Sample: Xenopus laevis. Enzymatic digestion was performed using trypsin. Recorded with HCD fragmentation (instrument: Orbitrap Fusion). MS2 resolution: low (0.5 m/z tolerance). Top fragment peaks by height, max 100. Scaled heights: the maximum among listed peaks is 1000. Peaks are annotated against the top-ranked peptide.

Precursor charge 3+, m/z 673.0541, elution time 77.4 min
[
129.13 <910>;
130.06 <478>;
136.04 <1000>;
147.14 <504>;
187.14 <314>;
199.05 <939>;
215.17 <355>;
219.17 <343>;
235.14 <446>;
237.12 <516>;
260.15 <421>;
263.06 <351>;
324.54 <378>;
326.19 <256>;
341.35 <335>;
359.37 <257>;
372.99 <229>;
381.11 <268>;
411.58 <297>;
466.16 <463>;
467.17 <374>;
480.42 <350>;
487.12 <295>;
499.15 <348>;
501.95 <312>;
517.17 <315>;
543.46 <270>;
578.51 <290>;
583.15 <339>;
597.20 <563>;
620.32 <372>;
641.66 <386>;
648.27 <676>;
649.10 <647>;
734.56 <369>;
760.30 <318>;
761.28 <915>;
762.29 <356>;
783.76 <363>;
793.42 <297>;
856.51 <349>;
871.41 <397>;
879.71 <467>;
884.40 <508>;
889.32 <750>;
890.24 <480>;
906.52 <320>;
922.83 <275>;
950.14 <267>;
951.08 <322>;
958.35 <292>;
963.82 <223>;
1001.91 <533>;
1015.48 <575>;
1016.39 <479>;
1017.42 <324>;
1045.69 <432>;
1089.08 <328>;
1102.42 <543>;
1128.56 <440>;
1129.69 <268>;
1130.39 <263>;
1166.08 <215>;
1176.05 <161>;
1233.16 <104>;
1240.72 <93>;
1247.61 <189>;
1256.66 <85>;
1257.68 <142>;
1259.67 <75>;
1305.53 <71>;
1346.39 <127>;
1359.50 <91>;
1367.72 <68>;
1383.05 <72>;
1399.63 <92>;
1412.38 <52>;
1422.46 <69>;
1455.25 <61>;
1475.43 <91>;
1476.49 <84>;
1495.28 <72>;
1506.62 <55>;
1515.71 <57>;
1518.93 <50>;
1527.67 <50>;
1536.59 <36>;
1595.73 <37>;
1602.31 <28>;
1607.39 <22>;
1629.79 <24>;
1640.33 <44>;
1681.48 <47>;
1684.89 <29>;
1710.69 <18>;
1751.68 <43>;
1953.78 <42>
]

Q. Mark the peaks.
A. y1 +K (147.14); y2 +L (260.15); y4 +KE (517.17); y7 +QLL (871.41); y8 +S (958.35); y9 +G (1015.48); y10 +L (1128.56); y11 +Q (1256.66); b5 (648.27); b5²⁺ (324.54); b6 +L (761.28); b6²⁺ (381.11); b7 +Q (889.32); b8²⁺ +L (501.95); b15²⁺ (879.71); a1 or y1-H2O (129.13); Imm-Y (136.04); b6 M+1 (762.29); b7 M+1 (890.24); y10 M+1 (1129.69)

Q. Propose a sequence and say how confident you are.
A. RYQEALQLGSQLLKELK [very strong, 99%]

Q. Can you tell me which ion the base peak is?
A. The m/z 136.04 peak is Imm-Y, meaning the immonium ion of tyrosine.

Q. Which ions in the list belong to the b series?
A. b5, b6, b7, b8 and b15.

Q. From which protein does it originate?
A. PCI domain-containing protein (XELAEV_18046070mg, A0A974BSZ1), residues 142 to 158.

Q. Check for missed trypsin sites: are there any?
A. 2 left uncut: after R1 and K14.